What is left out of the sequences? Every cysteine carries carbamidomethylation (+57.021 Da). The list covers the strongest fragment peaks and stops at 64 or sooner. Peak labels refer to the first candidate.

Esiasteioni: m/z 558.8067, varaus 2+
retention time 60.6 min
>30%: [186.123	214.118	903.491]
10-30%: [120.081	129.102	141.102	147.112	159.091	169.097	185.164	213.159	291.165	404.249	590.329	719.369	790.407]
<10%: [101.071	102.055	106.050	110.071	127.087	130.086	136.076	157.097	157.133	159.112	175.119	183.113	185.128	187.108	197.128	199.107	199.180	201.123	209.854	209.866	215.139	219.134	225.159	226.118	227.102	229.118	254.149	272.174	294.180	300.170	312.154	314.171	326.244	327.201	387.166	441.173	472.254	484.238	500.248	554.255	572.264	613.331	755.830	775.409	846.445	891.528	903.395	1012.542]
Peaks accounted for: {"y1+": 147.112, "y3+": 291.165, "y4+": 404.249, "y5+": 590.329, "y6+": 719.369, "y7+": 790.407, "y8+": 903.491, "b2+": 214.118, "b3+": 327.201, "y1-H2O+": 129.102, "y1-NH3+": 130.086, "a2+": 186.123, "LA-CO internal": 157.133, "LA internal": 185.128, "VL-CO internal": 185.164, "VL internal": 213.159, "WL-CO internal": 272.174, "WL internal": 300.170, "LAE internal": 314.171, "AEW internal": 387.166, "LAEW internal": 500.248, "imm E": 102.055, "imm W": 159.091}
Best hit: NVLAEWLGSK
Confidence in the match: secure, 99%
Molecular formula: C51H81N13O15; Calculated mass: 1115.5975 Da; Precursor mass error: +1.2 ppm; Explained intensity: 65%; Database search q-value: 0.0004; Residues the ladder does not order: N1-V2, G8-S9

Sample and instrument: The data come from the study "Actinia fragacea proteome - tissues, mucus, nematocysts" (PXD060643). The sample is from Actinia fragacea. Peptides were generated by digestion with trypsin. MS/MS acquired on Q Exactive HF.